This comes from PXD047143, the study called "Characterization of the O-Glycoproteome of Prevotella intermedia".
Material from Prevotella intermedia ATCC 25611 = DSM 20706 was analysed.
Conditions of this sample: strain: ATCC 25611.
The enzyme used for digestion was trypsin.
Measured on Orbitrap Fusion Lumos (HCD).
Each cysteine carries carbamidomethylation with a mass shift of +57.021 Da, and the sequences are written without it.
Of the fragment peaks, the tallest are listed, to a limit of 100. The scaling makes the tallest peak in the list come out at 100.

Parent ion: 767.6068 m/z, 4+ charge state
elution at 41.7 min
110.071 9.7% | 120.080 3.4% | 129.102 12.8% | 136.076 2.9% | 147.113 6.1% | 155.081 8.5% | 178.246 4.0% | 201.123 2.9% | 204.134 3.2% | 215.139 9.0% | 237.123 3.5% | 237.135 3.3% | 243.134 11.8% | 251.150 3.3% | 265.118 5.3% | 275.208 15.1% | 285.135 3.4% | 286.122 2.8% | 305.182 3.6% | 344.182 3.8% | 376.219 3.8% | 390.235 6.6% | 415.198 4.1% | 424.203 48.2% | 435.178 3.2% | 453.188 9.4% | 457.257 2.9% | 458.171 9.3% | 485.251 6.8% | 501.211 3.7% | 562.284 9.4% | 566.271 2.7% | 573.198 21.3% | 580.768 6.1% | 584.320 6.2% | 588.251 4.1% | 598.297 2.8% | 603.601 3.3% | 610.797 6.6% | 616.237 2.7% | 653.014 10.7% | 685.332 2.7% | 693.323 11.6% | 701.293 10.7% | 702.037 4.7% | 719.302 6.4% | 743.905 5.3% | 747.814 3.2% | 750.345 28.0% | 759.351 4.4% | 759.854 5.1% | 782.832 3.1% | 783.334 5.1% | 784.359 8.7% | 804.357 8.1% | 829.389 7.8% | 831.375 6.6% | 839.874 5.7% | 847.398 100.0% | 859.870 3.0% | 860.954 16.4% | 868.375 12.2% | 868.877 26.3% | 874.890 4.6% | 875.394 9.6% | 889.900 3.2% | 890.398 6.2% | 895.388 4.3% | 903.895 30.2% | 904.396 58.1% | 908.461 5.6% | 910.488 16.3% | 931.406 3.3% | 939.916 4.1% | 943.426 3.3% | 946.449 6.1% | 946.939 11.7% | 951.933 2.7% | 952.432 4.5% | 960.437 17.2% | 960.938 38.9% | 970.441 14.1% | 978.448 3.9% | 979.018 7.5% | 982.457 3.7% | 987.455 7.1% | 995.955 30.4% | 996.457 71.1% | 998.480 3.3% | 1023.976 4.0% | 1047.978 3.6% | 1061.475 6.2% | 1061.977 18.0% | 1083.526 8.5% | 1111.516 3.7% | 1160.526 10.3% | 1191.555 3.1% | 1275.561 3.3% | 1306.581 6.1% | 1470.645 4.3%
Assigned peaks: [(847.40, "y8"), (996.46, "b17²⁺ isotope"), (904.40, "b15²⁺ isotope"), (424.20, "y8²⁺"), (960.94, "b16²⁺ isotope"), (995.96, "b17²⁺"), (903.90, "b15²⁺"), (750.35, "y7"), (573.20, "int. PGMGDD"), (960.44, "b16²⁺"), (275.21, "y2"), (129.10, "y1-H2O"), (868.38, "b14²⁺"), (243.13, "b2"), (693.32, "y6"), (110.07, "imm. H"), (562.28, "y5"), (458.17, "int. PGMGD"), (215.14, "a2"), (155.08, "int. PG"), (829.39, "y8-H2O"), (390.24, "y3"), (831.38, "b7"), (1061.48, "b18²⁺"), (1306.58, "b11"), (147.11, "y1"), (895.39, "b15-NH3²⁺"), (415.20, "y8-H2O²⁺"), (588.25, "b5"), (978.45, "b8"), (344.18, "b3"), (501.21, "int. YHEA"), (120.08, "imm. F"), (1191.56, "b10"), (859.87, "b14-NH3²⁺"), (136.08, "imm. Y"), (286.12, "int. PGM")]
Proposed peptides:
* IETEDKDFNVDYHEAIAMVPGMGDDKK (confidence 99%)
Modified residues: none | Theoretical neutral mass: 3066.3951 Da | Mass error: +1.0 ppm | Share of listed intensity explained: 62% | Backbone bonds with an ion: 19 of 26 | Source protein: Protein GrpE (grpE, A0A1P8JL45) | Residues: 147-173 | Species: Prevotella intermedia | Neutral mass: 3066.398 Da | Order taken from the database: I1-E2, E4-D5, K6-D7, N9-V10, Y12-E14, G23-D24